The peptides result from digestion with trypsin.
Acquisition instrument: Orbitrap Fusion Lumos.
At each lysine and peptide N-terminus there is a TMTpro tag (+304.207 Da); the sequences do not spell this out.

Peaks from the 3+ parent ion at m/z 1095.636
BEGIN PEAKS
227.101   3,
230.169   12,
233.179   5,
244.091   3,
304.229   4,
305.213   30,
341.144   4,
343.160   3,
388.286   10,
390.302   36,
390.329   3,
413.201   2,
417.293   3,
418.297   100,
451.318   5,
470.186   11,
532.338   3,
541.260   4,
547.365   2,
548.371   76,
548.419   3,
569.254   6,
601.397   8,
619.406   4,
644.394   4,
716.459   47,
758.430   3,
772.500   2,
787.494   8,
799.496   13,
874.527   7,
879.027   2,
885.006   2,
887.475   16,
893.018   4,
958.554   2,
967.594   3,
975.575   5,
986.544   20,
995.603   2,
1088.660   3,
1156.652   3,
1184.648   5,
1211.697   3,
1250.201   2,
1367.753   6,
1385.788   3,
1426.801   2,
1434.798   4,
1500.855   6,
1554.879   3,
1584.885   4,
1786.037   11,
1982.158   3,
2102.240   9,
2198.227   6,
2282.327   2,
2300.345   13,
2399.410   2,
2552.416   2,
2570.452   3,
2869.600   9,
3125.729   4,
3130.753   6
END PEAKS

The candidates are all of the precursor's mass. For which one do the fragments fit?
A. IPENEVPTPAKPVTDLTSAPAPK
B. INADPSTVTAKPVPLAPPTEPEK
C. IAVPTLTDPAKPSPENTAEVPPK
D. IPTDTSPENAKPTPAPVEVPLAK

Result: A, IPENEVPTPAKPVTDLTSAPAPK. b and y ions with a match: 16 for A, 4 for B, 4 for C and 3 for D.

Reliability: 99%
Ions assigned: 451.32 (y1+), 548.37 (y2+), 619.41 (y3+), 716.46 (y4+), 787.49 (y5+), 874.53 (y6+), 975.58 (y7+), 1088.66 (y8+), 1500.86 (y12+), 418.30 (b1+), 644.39 (b3+), 758.43 (b4+), 887.48 (b5+), 986.54 (b6+), 1184.65 (b8+), 893.02 (b11++), 601.40 (y3-H2O+), 958.55 (y7-NH3+), 2282.33 (y17-NH3+), 2552.42 (b19-NH3+), 390.30 (a1+), 1156.65 (a8+), 227.10 (int(PE)), 244.09 (int(EN)), 341.14 (int(PEN)), 343.16 (int(NEV)), 413.20 (int(PVTD)), 470.19 (int(PENE)), 569.25 (int(PENEV)), 799.50 (int(PTPAK)), 305.21 (intact tag)